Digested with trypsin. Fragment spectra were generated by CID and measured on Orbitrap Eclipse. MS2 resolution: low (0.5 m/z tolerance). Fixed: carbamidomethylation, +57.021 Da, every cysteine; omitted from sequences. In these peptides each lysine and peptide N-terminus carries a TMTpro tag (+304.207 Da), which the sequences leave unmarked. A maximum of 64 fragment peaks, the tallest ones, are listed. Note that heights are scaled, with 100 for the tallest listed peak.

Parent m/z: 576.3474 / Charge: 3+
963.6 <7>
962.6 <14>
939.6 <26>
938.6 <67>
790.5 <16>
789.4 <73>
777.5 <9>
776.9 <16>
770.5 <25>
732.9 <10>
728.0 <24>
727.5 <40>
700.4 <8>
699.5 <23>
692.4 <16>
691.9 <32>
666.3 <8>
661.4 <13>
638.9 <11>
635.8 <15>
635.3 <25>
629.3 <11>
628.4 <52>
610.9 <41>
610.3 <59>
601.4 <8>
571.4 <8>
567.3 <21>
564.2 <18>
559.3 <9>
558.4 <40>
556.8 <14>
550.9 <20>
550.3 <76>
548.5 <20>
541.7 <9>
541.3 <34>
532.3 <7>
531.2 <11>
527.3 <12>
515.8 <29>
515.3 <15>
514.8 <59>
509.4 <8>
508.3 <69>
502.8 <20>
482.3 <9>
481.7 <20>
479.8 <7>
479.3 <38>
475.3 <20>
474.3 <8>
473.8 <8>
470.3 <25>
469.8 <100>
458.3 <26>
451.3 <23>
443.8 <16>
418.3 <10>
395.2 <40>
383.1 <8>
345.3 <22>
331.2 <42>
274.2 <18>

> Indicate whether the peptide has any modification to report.
No.

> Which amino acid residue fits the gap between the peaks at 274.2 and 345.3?
Between the peaks lies a gap of 71.1, matching alanine (A), for which the residue mass is 71.0.

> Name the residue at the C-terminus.
Arginine [R].

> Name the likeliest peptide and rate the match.
LGWQPAAAGLIAVR - 99%

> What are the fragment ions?
274.2: y2 +VR | 345.3: y3 +A | 458.3: y4 +I | 571.4: y5 +L | 628.4: y6 +G | 699.5: y7 +A | 770.5: y8 +A | 938.6: y10 +PA | 469.8: y10 2+ | 418.3: b1 +L | 475.3: b2 +G | 661.4: b3 +W | 789.4: b4 +Q | 514.8: b7 2+ +PAA | 550.3: b8 2+ +A | 635.3: b10 2+ +GL | 691.9: b11 2+ +I | 727.5: b12 2+ +A | 776.9: b13 2+ +V | 610.3: y6-H2O | 541.3: b8-H2O 2+ | 629.3: y6 isotope | 700.4: y7 isotope | 790.5: b4 isotope